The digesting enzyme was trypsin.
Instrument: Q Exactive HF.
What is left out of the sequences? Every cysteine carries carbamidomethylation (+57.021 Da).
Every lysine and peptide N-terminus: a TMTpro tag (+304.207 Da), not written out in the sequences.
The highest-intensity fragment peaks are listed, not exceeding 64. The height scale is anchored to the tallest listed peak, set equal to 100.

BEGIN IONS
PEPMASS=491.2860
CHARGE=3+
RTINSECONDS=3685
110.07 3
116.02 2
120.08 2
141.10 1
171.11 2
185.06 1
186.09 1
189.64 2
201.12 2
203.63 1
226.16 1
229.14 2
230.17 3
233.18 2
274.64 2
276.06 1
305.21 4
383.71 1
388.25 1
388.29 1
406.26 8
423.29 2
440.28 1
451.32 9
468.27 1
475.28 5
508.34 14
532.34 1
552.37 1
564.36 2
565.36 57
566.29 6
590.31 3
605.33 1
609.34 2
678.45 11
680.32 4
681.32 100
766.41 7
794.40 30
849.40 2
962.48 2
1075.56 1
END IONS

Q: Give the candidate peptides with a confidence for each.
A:
1. TCDIIGGK, confident, 99%

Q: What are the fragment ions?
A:
171.11  int. IG
226.16  y(1)++
276.06  int. CD
305.21  cleaved tag
406.26  b(1)
451.32  y(1)
508.34  y(2)
565.36  y(3)
566.29  b(2)
678.45  y(4)
681.32  b(3)
766.41  a(4)
794.40  b(4)

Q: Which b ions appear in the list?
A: b1, b2, b3 and b4.

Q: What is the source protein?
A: Integrin beta (Itgb8, A0ABK0L719), residues 438 to 445.

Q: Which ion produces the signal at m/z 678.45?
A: m/z 678.45 is identified as y(4), representing the last 4 residues (IGGK), charge 1+.